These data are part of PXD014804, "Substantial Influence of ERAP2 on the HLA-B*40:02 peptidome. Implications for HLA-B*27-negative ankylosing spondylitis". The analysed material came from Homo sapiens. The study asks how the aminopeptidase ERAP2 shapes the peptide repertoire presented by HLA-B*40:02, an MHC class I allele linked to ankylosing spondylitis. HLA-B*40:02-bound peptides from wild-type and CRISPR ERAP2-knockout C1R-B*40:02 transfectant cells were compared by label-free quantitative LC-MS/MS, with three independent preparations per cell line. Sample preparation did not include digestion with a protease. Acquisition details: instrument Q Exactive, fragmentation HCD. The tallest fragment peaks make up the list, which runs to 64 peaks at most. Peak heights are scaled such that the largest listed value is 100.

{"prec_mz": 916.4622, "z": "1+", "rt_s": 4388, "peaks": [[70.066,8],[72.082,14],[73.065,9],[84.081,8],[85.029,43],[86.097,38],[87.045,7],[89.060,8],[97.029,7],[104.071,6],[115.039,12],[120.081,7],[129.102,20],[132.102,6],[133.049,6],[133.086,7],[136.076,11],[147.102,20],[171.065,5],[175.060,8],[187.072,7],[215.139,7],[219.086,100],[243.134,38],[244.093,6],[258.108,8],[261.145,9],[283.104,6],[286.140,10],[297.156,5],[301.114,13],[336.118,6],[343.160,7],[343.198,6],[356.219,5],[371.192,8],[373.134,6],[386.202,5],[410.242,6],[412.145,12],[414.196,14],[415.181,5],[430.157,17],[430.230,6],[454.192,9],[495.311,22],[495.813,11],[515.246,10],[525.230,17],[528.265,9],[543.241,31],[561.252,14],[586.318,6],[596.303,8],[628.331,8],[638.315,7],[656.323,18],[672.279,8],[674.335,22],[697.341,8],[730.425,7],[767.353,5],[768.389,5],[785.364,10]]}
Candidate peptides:
1. IEIGDGAEL (confidence 99%)
Chemical formula: C39H65N9O16
Bonds covered: 5 of 8
From protein: Twinfilin-2 (TWF2, Q6IBS0)
Organism: Homo sapiens
Measured neutral mass: 915.455 Da
Ions assigned:
b2: 243.134
immonium L/I: 86.097
y6-H2O: 543.241
y7: 674.335
b7: 656.323
y6: 561.252
int. GDGA: 301.114
int. IGD: 286.140
b8: 785.364
y2: 261.145
b5: 528.265
a7: 628.331
int. GAE: 258.108
y4-H2O: 371.192
b7-H2O: 638.315
a2: 215.139
int. IGDG: 343.160
int. DGA: 244.093
y1: 132.102
int. DGAE: 373.134
int. EIGD: 415.181
b8-H2O: 767.353
b3: 356.219